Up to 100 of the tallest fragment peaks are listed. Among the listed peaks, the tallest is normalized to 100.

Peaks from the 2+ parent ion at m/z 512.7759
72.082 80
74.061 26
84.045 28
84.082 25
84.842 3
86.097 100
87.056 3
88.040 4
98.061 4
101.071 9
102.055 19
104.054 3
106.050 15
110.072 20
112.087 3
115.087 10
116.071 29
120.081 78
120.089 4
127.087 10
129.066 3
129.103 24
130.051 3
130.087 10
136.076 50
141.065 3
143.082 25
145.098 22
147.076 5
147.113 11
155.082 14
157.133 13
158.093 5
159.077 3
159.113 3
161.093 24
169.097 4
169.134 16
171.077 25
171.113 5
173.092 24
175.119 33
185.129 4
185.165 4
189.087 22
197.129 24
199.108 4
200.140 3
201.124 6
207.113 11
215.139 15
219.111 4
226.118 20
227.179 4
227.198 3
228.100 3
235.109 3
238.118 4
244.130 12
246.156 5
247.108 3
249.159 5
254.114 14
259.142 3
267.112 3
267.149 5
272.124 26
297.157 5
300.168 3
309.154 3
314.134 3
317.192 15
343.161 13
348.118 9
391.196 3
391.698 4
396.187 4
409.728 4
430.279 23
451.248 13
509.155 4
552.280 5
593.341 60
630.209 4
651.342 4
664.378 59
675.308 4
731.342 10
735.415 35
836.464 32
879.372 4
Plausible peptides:
  STTAAYIAAR (firm)
Mods: none; Chemical formula: C44H73N13O15; Theoretical neutral mass: 1023.5349 Da; Share of listed intensity explained: 54%; Cleavages seen: 8 of 9; Protein match: Adenylyl-sulfate kinase (MXAN_4064, Q1D531); Taxon: Myxococcus xanthus
Peak assignments:
* 86.097 = imm L/I
* 593.341 = y5
* 664.378 = y6
* 136.076 = imm Y
* 735.415 = y7
* 175.119 = y1
* 836.464 = y8
* 74.061 = imm T
* 272.124 = b3-18
* 143.082 = int(AA)
* 171.077 = b2-18
* 161.093 = a2
* 173.092 = int(TA)
* 430.279 = y4
* 189.087 = b2
* 145.098 = int(TA-28)
* 226.118 = int(TAA-18)
* 317.192 = y3
* 155.082 = int(TA-18)
* 157.133 = int(IA-28)
* 343.161 = b4-18
* 244.130 = int(TAA)
* 207.113 = int(AY-28)
* 115.087 = int(AA-28)
* 158.093 = y1-17
* 246.156 = y2
* 409.728 = y8-18^2+
* 185.129 = int(IA)
* 112.087 = imm R-17
* 235.109 = int(AY)
* 300.168 = y3-17

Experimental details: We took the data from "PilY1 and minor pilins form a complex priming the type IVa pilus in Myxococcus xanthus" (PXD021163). The sample was prepared from Myxococcus xanthus DK 1622. Recorded for this sample: strain: DK1622 derivative. Protein digestion was performed with trypsin. Acquisition was done on Q Exactive.